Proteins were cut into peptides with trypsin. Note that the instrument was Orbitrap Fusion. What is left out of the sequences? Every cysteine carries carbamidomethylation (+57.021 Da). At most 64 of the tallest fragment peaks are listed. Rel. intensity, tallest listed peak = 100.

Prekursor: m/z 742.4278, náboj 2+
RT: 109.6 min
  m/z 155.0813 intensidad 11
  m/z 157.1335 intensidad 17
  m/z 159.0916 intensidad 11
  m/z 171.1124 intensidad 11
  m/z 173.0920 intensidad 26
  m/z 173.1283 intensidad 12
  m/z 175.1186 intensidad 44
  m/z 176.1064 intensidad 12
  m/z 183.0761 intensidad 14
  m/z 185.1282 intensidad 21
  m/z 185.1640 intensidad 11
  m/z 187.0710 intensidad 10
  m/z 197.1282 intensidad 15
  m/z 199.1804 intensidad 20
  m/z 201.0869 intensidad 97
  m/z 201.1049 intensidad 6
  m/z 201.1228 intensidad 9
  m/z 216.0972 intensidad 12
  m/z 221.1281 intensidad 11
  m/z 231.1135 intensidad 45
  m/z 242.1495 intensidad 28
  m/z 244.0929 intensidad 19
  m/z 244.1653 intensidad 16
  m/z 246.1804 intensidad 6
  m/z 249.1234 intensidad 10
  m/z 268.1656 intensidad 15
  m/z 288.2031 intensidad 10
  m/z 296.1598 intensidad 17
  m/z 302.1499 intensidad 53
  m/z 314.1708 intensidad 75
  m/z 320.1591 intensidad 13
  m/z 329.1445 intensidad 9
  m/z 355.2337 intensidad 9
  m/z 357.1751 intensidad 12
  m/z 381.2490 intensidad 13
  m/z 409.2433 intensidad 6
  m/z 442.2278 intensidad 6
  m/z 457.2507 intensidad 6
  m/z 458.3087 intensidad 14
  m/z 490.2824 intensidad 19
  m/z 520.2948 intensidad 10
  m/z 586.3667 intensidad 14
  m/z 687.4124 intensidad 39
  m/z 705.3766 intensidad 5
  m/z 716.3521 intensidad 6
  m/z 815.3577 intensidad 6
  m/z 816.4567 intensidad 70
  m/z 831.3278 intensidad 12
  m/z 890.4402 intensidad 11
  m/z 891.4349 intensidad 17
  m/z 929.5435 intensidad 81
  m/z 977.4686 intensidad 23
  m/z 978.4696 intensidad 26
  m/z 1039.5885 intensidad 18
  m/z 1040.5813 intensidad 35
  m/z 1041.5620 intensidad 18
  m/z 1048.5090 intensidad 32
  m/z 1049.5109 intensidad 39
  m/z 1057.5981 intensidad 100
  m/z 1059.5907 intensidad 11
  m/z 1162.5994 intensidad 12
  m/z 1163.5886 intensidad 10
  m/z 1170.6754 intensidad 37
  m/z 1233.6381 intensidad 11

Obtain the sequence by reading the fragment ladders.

Given a precursor m/z of 742.4278 and a charge of 2+, the neutral mass equals 1482.841 Da.

y-ion ladder, read starting at the C-terminus, from H2O plus a proton (19.018):
y1 175.1186: +156.1008 = R
y2 288.2031: +113.0845 = L/I
y4 458.3087: +170.1056 = a gap that may be A + V, or G + L/I (this step gives no order)
y5 586.3667: +128.0580 = Q
y6 687.4124: +101.0457 = T
y7 816.4567: +129.0443 = E
y8 929.5435: +113.0868 = L/I
y9 1057.5981: +128.0546 = Q
y10 1170.6754: +113.0773 = L/I
The last y ion falls 313.17 short of MH+, which corresponds to residues not identified by this step

The b series is read from the N-terminus and starts from a proton (1.007):
b2 201.0869: +200.0796 = a gap that may be A + E (this step gives no order)
b3 314.1708: +113.0839 = L/I

These singly charged ions give only part of the sequence: [gap 200.0796]LLQLETQ[gap 170.1056]LR. Any L could be I.

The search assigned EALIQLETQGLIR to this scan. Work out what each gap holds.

EA accounts for the 200.0796 gap (calc. 200.080).
GL accounts for the 170.1056 gap (calc. 170.106).
Peptide mass: 1482.841 Da (calculated).

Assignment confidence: firm, 99%
Matched peaks: 175.1186: y1+; 288.2031: y2+; 458.3087: y4+; 586.3667: y5+; 687.4124: y6+; 816.4567: y7+; 929.5435: y8+; 1057.5981: y9+; 1170.6754: y10+; 201.0869: b2+; 314.1708: b3+; 1039.5885: y9-H2O+; 1040.5813: y9-NH3+; 520.2948: y9-H2O++; 183.0761: b2-H2O+; 296.1598: b3-H2O+; 409.2433: b4-H2O+; 173.0920: a2+; 157.1335: AL-CO internal; 171.1124: GL internal; 185.1282: AL internal; 242.1495: IQ internal; 355.2337: LIQ internal
Probably co-isolated: FTALASGEVDMLAR [z=2] - 249.1234: b2+; 320.1591: b3+; 490.2824: y4+; 890.4402: y8+; 977.4686: y9+; 1048.5090: y10+